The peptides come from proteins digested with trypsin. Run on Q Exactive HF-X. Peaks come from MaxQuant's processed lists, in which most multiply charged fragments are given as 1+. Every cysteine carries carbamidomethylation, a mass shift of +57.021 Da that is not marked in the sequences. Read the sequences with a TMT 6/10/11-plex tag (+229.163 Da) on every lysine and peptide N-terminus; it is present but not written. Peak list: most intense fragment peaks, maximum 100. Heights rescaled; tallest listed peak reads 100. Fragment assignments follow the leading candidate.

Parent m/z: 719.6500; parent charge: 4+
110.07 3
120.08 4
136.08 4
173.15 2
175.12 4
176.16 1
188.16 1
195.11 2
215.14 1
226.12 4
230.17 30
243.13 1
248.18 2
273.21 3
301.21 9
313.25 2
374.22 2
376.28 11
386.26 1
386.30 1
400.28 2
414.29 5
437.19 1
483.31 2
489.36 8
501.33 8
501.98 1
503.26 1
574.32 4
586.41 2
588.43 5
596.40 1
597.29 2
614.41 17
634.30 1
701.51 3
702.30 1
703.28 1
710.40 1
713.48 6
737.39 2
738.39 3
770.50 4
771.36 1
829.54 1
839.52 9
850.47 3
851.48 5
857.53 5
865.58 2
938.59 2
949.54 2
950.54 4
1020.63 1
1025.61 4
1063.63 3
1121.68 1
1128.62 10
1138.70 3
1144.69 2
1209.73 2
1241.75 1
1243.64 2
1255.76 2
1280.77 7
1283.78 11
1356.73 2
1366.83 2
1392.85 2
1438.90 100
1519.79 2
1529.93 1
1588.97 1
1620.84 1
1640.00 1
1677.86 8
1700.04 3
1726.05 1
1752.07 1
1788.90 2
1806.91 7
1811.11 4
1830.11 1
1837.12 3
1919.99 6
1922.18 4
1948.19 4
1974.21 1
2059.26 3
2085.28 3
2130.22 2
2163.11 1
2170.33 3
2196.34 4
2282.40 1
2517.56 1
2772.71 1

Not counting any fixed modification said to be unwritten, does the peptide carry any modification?
None to report.

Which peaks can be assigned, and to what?
m/z 230.17: tag ion
m/z 614.41: b4
m/z 1128.62: y7
m/z 839.52: b7-H2O
m/z 1677.86: y12
m/z 501.33: b3
m/z 1806.91: y13
m/z 1919.99: y14
m/z 713.48: b5
m/z 857.53: b7
m/z 175.12: y1
m/z 770.50: b6
m/z 136.08: Y immonium
m/z 110.07: H immonium
m/z 1788.90: y13-H2O
m/z 1255.76: b11
m/z 586.41: a4
m/z 483.31: b3-H2O
m/z 1356.73: y9
m/z 374.22: y3
m/z 938.59: b8-H2O
m/z 1243.64: y8
m/z 400.28: b2
m/z 1519.79: y10
m/z 596.40: b4-H2O
m/z 771.36: y6
m/z 2163.11: y17
m/z 1620.84: y11
m/z 634.30: y5
m/z 829.54: a7
m/z 503.26: y4

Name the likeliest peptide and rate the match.
GLTIVGSVLEGTYLDKHMEAQR, probability 0.99

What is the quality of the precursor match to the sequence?
With a calculated m/z of 719.6493, the error comes to +1.0 ppm.

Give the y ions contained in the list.
y1, y3, y4, y5, y6, y7, y8, y9, y10, y11, y12, y13, y14 and y17.

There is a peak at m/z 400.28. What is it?
m/z 400.28 is labelled b2, which refers to the first 2 residues (GL), charge 1+.

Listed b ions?
b2, b3, b4, b5, b6, b7 and b11.